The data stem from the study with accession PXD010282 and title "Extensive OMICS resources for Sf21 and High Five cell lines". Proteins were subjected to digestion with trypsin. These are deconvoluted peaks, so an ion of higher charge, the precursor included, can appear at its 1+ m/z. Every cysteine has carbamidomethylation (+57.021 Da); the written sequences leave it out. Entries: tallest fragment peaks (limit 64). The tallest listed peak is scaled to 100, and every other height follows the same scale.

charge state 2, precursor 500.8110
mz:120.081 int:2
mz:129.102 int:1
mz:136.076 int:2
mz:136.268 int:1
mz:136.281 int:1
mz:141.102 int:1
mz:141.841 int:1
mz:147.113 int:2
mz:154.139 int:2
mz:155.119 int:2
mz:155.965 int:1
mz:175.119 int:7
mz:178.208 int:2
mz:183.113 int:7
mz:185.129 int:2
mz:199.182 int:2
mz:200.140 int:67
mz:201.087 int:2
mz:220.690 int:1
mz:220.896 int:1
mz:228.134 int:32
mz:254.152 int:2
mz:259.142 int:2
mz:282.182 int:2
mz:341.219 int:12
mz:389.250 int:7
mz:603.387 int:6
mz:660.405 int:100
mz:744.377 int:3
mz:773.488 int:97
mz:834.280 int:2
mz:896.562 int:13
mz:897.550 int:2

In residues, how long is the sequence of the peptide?
Number of residues: 9.

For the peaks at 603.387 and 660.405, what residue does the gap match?
It works out to 57.018, which fits glycine (G) (residue mass 57.021).

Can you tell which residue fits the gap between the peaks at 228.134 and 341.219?
The step is 113.085; leucine or isoleucine (L/I) has residue mass 113.084 and matches it.

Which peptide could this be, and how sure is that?
NLIGTIITR
P(correct): 0.98

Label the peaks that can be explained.
175.119,y1
200.140,a2
228.134,b2
259.142,y2-NH3
341.219,b3
389.250,y3
603.387,y5
660.405,y6
773.488,y7

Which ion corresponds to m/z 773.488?
m/z 773.488: y7, the last 7 residues (IGTIITR), charge 1+.

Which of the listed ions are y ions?
y1, y3, y5, y6 and y7.

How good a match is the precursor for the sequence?
Since the calculated m/z is 500.8111, the error works out to -0.2 ppm.

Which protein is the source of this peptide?
Uncharacterized protein LOC113505938 (LOC113505938, A0A7E5WUV9, Trichoplusia ni), residues 71 to 79.